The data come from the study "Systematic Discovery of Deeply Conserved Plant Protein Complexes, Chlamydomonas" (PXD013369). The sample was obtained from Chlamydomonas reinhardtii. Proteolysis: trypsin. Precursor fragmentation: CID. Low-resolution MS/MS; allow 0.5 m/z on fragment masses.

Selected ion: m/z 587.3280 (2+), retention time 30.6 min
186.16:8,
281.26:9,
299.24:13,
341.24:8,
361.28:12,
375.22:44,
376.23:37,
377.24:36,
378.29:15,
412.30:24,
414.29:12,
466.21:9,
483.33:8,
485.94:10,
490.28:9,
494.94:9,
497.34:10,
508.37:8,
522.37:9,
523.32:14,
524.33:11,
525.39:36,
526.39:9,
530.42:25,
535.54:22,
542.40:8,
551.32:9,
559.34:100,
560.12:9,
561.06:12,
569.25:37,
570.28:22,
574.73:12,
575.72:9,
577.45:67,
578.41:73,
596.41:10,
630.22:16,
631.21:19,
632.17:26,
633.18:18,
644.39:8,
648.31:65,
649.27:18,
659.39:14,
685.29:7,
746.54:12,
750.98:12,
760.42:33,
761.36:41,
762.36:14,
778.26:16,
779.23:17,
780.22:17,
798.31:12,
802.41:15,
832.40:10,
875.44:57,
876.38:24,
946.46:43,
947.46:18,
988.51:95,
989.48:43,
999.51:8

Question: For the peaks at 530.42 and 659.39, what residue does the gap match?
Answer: The distance between the peaks is 128.97, which fits the residue mass of glutamate (E), 129.04.

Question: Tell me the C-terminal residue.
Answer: R (arginine).

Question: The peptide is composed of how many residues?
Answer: 10 amino acid residues.

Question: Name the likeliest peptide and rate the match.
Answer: GKLDTEELLR
Est. probability: 99%
Close rivals: none found

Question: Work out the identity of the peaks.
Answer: b2 186.16 | b3-H2O 281.26 | b3 299.24 | b4 414.29 | y8 2+ 494.94 | b5-H2O 497.34 | y4 530.42 | precursor-H2O 2+ 578.41 | b6 644.39 | y5 659.39 | y6 760.42 | y7 875.44 | y7 isotope 876.38 | y8 988.51 | y8 isotope 989.48 | b9 999.51

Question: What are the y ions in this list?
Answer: y4, y5, y6, y7 and y8.

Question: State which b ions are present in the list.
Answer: b2, b3, b4, b6 and b9.